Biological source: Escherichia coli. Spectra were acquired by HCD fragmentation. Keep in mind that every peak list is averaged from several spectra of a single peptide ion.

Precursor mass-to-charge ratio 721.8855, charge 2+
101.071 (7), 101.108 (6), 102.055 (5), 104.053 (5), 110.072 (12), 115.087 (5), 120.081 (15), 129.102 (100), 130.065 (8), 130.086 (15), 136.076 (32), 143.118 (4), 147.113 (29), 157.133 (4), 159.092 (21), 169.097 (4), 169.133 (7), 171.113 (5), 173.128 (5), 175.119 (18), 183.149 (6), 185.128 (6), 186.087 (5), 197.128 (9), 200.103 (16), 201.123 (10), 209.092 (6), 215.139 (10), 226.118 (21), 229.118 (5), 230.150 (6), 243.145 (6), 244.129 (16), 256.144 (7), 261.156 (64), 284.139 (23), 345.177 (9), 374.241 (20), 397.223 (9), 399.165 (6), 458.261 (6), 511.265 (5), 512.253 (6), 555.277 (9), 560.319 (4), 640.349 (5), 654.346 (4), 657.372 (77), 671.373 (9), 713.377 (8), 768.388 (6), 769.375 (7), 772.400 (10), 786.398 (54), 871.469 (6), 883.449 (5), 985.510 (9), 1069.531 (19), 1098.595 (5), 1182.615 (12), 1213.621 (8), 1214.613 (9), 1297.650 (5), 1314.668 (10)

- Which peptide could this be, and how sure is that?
  KTDLNVDPWINK
P(correct): 0.99

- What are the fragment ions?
  147.113 [y1 +K], 261.156 [y2 +N], 374.241 [y3 +I], 560.319 [y4 +W], 657.372 [y5 +P], 772.400 [y6 +D], 871.469 [y7 +V], 985.510 [y8 +N], 1098.595 [y9 +L], 1213.621 [y10 +D], 1314.668 [y11 +T], 230.150 [b2 +KT], 345.177 [b3 +D], 458.261 [b4 +L], 671.373 [b6 +NV], 786.398 [b7 +D], 883.449 [b8 +P], 1069.531 [b9 +W], 1182.615 [b10 +I], 129.102 [y1-H2O], 130.086 [y1-NH3], 243.145 [y2-H2O], 244.129 [y2-NH3], 640.349 [y5-NH3], 1297.650 [y11-NH3], 555.277 [b5-NH3], 654.346 [b6-NH3], 768.388 [b7-H2O], 769.375 [b7-NH3], 101.108 [a1], 713.377 [p-NH3 2+], 201.123 [internal DL-CO], 229.118 [internal DL], 256.144 [internal PW-CO], 284.139 [internal PW], 397.223 [internal PWI], 399.165 [internal DPW], 511.265 [internal PWIN], 512.253 [internal DPWI], 159.092 [imm. W], 1214.613 [y10 M+1]

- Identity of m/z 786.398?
  m/z 786.398 = b7; the first 7 residues (KTDLNVD), charge 1+.

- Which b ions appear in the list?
  b2, b3, b4, b6, b7, b8, b9 and b10.

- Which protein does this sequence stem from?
  Cyclopropane-fatty-acyl-phospholipid synthase (cfa, P0A9H7), residues 272 to 283.